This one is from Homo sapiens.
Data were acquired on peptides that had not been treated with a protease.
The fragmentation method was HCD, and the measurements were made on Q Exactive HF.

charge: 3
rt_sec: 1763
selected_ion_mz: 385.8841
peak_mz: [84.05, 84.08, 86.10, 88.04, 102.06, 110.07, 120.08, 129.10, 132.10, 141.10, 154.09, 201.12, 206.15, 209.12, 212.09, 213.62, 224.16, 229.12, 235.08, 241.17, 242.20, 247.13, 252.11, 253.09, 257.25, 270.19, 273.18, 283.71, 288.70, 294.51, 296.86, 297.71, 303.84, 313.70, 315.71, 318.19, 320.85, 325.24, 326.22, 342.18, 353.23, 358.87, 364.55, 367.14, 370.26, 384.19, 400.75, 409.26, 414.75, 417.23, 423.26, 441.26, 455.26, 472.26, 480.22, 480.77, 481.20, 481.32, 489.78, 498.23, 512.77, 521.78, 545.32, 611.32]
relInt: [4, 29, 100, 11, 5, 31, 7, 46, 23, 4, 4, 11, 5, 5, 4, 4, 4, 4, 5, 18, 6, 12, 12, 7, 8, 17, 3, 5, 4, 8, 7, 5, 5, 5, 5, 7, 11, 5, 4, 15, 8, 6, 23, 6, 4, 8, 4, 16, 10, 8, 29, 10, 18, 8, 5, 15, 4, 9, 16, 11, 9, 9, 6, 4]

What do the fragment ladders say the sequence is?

The precursor has m/z 385.8841 and charge 3+, which gives a neutral mass of 1154.630 Da.

The y-ion series, read from the C-terminus, with a start of 19.018 (water plus a proton):
y1 132.10: +113.08 = L/I
y2 247.13: +115.03 = D
y3 384.19: +137.06 = H
y4 498.23: +114.04 = N
y5 611.32: +113.09 = L/I
From the end of the y ladder to the whole peptide (MH+): 544.32 = a gap (residues unknown)

b series from the N-terminal end, starting value H+ (1.007):
b2 270.19: +269.18 = perhaps L/I + R (order unknown)
b3 417.23: +147.04 = M(+15.99)
b4 545.32: +128.09 = K

Combined: [gap 269.18]M[Oxidation]KLNHDL. These steps give only the mass of each gap. Each L may be isoleucine.

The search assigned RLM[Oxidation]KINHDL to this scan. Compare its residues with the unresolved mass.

RL accounts for the 269.18 gap (calc. 269.185).
Its calculated mass is 1154.623 Da, and the precursor gives 1154.630.

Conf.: very strong, 99%
Annotated peaks:
m/z 86.10: immonium L/I
m/z 110.07: immonium H
m/z 84.08: immonium K-NH3
m/z 132.10: y1
m/z 364.55: precursor-CH4SO³⁺
m/z 455.26: b7²⁺
m/z 270.19: b2
m/z 247.13: y2
m/z 88.04: immonium D
m/z 498.23: y4
m/z 512.77: b8²⁺
m/z 481.32: b4-CH4SO
m/z 353.23: b3-CH4SO
m/z 417.23: b3
m/z 384.19: y3
m/z 545.32: b4
m/z 242.20: a2
m/z 367.14: internal NHD
m/z 480.22: y4-H2O
m/z 209.12: b3²⁺
m/z 229.12: y2-H2O
m/z 611.32: y5
m/z 481.20: y4-NH3